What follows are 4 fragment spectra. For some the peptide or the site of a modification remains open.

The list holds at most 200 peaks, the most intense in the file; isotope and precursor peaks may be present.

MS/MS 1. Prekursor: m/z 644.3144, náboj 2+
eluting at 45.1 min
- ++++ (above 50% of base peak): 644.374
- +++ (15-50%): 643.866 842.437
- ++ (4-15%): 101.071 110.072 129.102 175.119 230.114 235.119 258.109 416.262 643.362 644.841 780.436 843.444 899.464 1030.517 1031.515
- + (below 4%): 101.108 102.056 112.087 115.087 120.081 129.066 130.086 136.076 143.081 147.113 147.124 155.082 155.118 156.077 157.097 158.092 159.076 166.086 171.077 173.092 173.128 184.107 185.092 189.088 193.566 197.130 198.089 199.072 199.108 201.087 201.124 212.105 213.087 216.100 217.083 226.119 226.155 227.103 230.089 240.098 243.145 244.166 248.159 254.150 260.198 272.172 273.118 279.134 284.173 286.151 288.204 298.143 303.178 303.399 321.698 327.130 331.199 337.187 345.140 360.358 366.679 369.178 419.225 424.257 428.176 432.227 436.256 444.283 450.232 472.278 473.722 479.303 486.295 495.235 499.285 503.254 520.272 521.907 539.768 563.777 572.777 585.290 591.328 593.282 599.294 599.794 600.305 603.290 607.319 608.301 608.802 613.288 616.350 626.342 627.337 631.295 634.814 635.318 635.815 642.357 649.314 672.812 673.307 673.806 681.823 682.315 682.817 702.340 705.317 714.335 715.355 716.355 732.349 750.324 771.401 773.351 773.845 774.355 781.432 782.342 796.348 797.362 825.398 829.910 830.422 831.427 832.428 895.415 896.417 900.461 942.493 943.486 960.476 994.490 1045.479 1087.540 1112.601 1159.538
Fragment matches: a1 (101.071), immonium E (102.056), immonium R-NH3 (112.087), b1 (129.066), y1-NH3 (158.092), y1 (175.119), a2 (230.114), b2-H2O (240.098), b2 (258.109), y2-NH3 (286.151), y2 (303.178), b3-H2O (327.130), b3 (345.140), b4-H2O (428.176), y4 (503.254), y7 (842.437), y7 iso1 (843.444), y8 (943.486), y9 (1030.517), y9 iso1 (1031.515)
Ranking:
1. (cam)-AESTPEIAEQR (80%)
2. something else (20%)

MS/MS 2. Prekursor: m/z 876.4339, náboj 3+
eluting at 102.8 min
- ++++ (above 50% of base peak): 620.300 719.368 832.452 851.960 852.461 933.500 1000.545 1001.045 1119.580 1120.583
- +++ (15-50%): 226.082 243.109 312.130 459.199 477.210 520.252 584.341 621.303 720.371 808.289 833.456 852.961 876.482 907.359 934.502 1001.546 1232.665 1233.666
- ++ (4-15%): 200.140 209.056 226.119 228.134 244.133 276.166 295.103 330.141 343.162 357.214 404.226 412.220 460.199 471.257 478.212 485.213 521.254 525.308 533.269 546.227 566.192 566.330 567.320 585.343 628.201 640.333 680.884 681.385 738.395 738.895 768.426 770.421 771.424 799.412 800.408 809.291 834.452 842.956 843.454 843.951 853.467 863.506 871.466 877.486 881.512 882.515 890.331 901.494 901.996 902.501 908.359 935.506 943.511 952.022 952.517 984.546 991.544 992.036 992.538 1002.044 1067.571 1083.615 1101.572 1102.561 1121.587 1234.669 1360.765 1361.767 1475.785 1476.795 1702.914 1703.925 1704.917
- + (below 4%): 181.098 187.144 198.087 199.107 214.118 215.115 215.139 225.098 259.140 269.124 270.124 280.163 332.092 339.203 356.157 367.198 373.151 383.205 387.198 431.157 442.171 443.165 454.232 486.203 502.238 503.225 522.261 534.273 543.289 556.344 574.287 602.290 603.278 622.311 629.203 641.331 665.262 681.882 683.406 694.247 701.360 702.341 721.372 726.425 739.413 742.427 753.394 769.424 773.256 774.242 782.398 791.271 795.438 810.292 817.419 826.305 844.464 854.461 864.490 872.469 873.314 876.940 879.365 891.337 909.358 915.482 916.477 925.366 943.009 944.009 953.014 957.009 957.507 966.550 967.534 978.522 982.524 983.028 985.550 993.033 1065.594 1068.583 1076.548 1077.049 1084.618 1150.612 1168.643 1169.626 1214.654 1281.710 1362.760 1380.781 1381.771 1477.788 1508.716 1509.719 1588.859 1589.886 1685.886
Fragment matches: internal PT-H2O (181.098), internal TL-CO (187.144), internal PT (199.107), internal NL-CO (200.140), internal VN (214.118), a2 (215.115), internal TL (215.139), b2-H2O (225.098), b2-NH3 (226.082), internal NL (228.134), b2 (243.109), y2-NH3 (259.140), y2 (276.166), b3-H2O (312.130), b3 (330.141), internal NLD (343.162), internal LDK (357.214), y3-NH3 (387.198), y3 (404.226), internal PTVN (412.220), b4-H2O (459.199), b4-H2O iso1 (460.199), internal NLDK (471.257), b4 (477.210), b4 iso1 (478.212), y4 (533.269), y4 iso1 (534.273), internal DKLW (543.289), y5-H2O (602.290), y5-NH3 (603.278), y5 (620.300), y5 iso1 (621.303), y5 iso2 (622.311), b5 (628.201), b5 iso1 (629.203), internal PTVNLD (640.333), internal PTVNLD iso1 (641.331), y11++ (680.884), y11++ iso1 (681.385), y11++ iso2 (681.882), y6-H2O (701.360), y6-NH3 (702.341), y6 (719.368), y6 iso1 (720.371), y6 iso2 (721.372), y12++ (738.395), y12++ iso1 (738.895), b7-H2O (808.289), b7-H2O iso1 (809.291), b7-H2O iso2 (810.292), b7 (826.305), y7 (832.452), y7 iso1 (833.456), y14-H2O++ (842.956), y14-NH3++ (843.454), y14-NH3++ iso1 (843.951), y14++ (851.960), y14++ iso1 (852.461), y14++ iso2 (852.961), y14++ iso3 (853.467), y15++ (901.494), y15++ iso1 (901.996), y15++ iso2 (902.501), b8-H2O (907.359), b8-H2O iso1 (908.359), b8-H2O iso2 (909.358), y8-H2O (915.482), y8-NH3 (916.477), b8 (925.366), y8 (933.500), y8 iso1 (934.502), y8 iso2 (935.506), y16-H2O++ (943.009), y16-NH3++ (943.511), y16-NH3++ iso1 (944.009), y16++ (952.022), y16++ iso1 (952.517), y16++ iso2 (953.014), y17-H2O++ (991.544), y17++ (1000.545), y17++ iso1 (1001.045), y17++ iso2 (1001.546), y17++ iso3 (1002.044), y9-H2O (1101.572), y9-NH3 (1102.561), y9 (1119.580), y9 iso1 (1120.583), y9 iso2 (1121.587), y10-H2O (1214.654), y10 (1232.665), y10 iso1 (1233.666), y10 iso2 (1234.669), y11 (1360.765), y11 iso1 (1361.767), y11 iso2 (1362.760), y12 (1475.785), y12 iso1 (1476.795), y12 iso2 (1477.788), b13 (1508.716), b13 iso1 (1509.719), y13 (1588.859), y14-NH3 (1685.886), y14 (1702.914), y14 iso1 (1703.925), y14 iso2 (1704.917)
Ranking:
1. NQSFC(triox)PTVNLDKLWTLVSEQTR (90%)
PTMs: trioxidation on C5
Theoretical neutral mass: 2626.2697 Da
Intensity explained: 78%
Backbone bonds with an ion: 19 of 21
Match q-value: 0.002

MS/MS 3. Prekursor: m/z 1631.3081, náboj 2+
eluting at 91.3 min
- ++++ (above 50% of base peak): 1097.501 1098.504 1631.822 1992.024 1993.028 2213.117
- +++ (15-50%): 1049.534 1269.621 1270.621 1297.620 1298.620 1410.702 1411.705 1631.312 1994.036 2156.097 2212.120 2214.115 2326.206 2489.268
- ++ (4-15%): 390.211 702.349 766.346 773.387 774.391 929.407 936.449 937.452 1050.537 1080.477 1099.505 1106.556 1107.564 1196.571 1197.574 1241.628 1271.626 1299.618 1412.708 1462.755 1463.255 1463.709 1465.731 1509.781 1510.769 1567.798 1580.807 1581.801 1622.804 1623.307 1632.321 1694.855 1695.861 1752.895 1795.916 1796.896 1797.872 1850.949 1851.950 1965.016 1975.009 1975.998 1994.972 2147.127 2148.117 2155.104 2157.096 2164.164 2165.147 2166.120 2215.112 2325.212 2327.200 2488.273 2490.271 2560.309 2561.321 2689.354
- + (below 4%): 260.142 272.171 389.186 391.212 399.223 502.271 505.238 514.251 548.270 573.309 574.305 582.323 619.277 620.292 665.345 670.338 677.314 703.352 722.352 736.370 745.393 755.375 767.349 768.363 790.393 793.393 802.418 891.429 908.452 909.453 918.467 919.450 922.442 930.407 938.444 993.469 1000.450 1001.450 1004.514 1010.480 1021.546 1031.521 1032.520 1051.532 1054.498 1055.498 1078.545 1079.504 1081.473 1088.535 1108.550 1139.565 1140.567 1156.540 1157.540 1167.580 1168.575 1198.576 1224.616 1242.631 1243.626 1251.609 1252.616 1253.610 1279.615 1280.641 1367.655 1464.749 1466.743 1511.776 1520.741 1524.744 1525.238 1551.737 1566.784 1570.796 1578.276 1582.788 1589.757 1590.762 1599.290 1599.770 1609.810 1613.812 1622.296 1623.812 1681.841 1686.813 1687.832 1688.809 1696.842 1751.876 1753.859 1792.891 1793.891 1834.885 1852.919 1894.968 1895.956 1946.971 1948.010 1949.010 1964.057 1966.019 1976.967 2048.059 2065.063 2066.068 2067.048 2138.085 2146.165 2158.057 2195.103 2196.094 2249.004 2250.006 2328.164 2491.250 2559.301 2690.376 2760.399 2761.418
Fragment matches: b2 (260.142), b3 (389.186), y3 (390.211), y3 iso1 (391.212), internal N(deam)AVI (399.223), b4 (502.271), y4 (505.238), b5 (573.309), y5 (619.277), b6 (702.349), b6 iso1 (703.352), a7 (745.393), b7-H2O (755.375), y6 (766.346), y6 iso1 (767.349), b7 (773.387), b7 iso1 (774.391), a8 (908.452), a8 iso1 (909.453), y7 (929.407), y7 iso1 (930.407), b8 (936.449), b8 iso1 (937.452), y8 (1000.450), y8 iso1 (1001.450), a9 (1021.546), b9-H2O (1031.521), b9-H2O iso1 (1032.520), b9 (1049.534), b9 iso1 (1050.537), b9 iso2 (1051.532), y19++ (1078.545), y9-H2O (1079.504), y9-NH3 (1080.477), y9-NH3 iso1 (1081.473), b10-H2O (1088.535), y9 (1097.501), y9 iso1 (1098.504), y9 iso2 (1099.505), b10 (1106.556), b10 iso1 (1107.564), y10 (1196.571), y10 iso1 (1197.574), y10 iso2 (1198.576), a11 (1241.628), a11 iso1 (1242.631), a11 iso2 (1243.626), b11-H2O (1251.609), b11-H2O iso1 (1252.616), b11-H2O iso2 (1253.610), b11 (1269.621), b11 iso1 (1270.621), b11 iso2 (1271.626), y11-H2O (1279.615), y23++ (1280.641), y11 (1297.620), y11 iso1 (1298.620), y11 iso2 (1299.618), y12 (1410.702), y12 iso1 (1411.705), y12 iso2 (1412.708), b13 (1465.731), b13 iso1 (1466.743), y13 (1509.781), b14 (1566.784), y14 (1580.807), y14 iso1 (1581.801), parent-H2O++ (1622.296), parent-NH3++ (1622.804), parent-NH3++ iso1 (1623.307), parent-NH3++ iso2 (1623.812), parent++ (1631.312), parent++ iso1 (1631.822), parent++ iso2 (1632.321), b15 (1681.841), y15 (1695.861), y16 (1796.896), b17-NH3 (1834.885), b17 (1851.950), y17 (1895.956), b18-H2O (1946.971), b18-NH3 (1948.010), b18-NH3 iso1 (1949.010), b18 (1965.016), b18 iso1 (1966.019), y18-H2O (1975.009), y18-H2O iso1 (1975.998), y18 (1993.028), y18 iso1 (1994.036), b19-H2O (2048.059), b19 (2066.068), y19-H2O (2138.085), b20-H2O (2147.127), b20-H2O iso1 (2148.117), y19 (2156.097), y19 iso1 (2157.096), b20 (2165.147), y20-H2O (2195.103), y20-H2O iso1 (2196.094), y20 (2213.117), y20 iso1 (2214.115), y20 iso2 (2215.112), y21 (2326.206), y21 iso1 (2327.200), y22 (2489.268), y22 iso1 (2490.271), y23 (2560.309), y23 iso1 (2561.321), y24 (2689.354), y24 iso1 (2690.376), y25 (2760.399), y25 iso1 (2761.418)
Ranking:
1. MKEIAEAYLGYPVTN(deam)AVITVPAYFNDSQR (60%)
2. something else (40%)

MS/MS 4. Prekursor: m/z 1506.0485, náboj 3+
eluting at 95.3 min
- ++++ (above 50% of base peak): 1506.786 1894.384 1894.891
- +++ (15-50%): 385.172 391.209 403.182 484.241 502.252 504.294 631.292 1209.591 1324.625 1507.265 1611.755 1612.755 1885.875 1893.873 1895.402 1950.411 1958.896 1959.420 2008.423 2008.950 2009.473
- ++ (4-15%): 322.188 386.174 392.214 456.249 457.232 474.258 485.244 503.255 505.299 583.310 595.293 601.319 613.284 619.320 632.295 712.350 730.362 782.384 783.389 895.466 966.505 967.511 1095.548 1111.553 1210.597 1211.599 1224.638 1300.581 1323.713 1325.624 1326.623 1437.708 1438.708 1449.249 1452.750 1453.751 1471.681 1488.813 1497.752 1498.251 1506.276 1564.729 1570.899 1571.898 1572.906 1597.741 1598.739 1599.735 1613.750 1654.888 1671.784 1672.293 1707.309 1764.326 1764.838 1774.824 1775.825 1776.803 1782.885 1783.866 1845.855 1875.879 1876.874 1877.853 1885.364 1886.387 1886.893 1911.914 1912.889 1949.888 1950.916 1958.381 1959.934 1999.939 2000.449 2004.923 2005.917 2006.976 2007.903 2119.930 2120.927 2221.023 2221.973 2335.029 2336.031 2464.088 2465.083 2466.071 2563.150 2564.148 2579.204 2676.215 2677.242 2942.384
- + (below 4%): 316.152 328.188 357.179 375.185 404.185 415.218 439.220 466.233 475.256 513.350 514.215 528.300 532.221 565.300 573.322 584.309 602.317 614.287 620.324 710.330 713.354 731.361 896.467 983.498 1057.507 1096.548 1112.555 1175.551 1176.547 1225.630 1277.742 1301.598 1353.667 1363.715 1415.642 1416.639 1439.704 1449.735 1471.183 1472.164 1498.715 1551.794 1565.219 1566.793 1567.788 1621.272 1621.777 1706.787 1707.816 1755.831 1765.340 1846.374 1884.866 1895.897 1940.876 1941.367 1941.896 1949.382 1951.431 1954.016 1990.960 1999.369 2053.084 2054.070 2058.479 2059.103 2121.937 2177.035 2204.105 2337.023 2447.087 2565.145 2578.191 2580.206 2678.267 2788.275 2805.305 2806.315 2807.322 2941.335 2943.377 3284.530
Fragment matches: internal DTV (316.152), y2 (322.188), internal VVE (328.188), b4-H2O (385.172), b4-H2O iso1 (386.174), b4 (403.182), b4 iso1 (404.185), internal DTVV (415.218), internal LVEN (456.249), a5 (474.258), b5-H2O (484.241), b5-H2O iso1 (485.244), b5 (502.252), b5 iso1 (503.255), a6 (573.322), b6-H2O (583.310), b6-H2O iso1 (584.309), b6 (601.319), b7-H2O (712.350), b7-H2O iso1 (713.354), b7 (730.362), b7 iso1 (731.361), b11 (1175.551), b11 iso1 (1176.547), y24++ (1471.183), y24++ iso1 (1471.681), y13 (1611.755), y13 iso1 (1612.755), y13 iso2 (1613.750), y29++ (1706.787), y14 (1774.824), y14 iso1 (1775.825), y15 (1875.879), y15 iso1 (1876.874), y32-H2O++ (1884.866), y32-NH3++ (1885.364), y32-NH3++ iso1 (1885.875), y32-NH3++ iso2 (1886.387), y32-NH3++ iso3 (1886.893), y32++ (1893.873), y32++ iso1 (1894.384), y32++ iso2 (1894.891), y32++ iso3 (1895.402), y33-H2O++ (1949.382), y33-NH3++ (1949.888), b18 (1954.016), y33++ (1958.381), y33++ iso1 (1958.896), y16 (2004.923), y16 iso1 (2005.917), y34++ (2007.903), b19 (2053.084), y17 (2119.930), y17 iso1 (2120.927), y17 iso2 (2121.937), y18 (2221.023), y19 (2335.029), y19 iso1 (2336.031), y19 iso2 (2337.023), y20 (2464.088), y20 iso1 (2465.083), y20 iso2 (2466.071), y21 (2563.150), y21 iso1 (2564.148), y21 iso2 (2565.145), y22 (2676.215), y24 (2941.335)
Ranking:
1. VSDTVVEPYNATLSVHQLVENTDETYSID(-h2o)NEALYDIC(pam)FR (15%)
2. VSDTVVEPYNATLSVHQLVENTDETYSIDNEALYD(-h2o)IC(pam)FR (15%)
3. VSDTVVEPYNATLSVHQLVENTDETYS(-h2o)IDNEALYDIC(pam)FR (5%)
4. VSDTVVEPYNATLSVHQLVENTDETYSIDNE(-h2o)ALYDIC(pam)FR (5%)
5. something else (60%)
The doubt is over which residue is modified.

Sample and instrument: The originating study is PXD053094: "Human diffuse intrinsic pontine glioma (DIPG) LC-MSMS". Sampled organism(s): Homo sapiens. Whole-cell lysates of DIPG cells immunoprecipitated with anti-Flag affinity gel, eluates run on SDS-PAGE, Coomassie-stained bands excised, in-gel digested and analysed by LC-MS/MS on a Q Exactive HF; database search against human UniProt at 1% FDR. Sample conditions: material: anti-Flag immunoprecipitate from whole-cell lysate; extract: Flag affinity pull-down, SDS-PAGE gel bands. The protease here was trypsin. MS2 spectra: HCD, acquired on Q Exactive HF.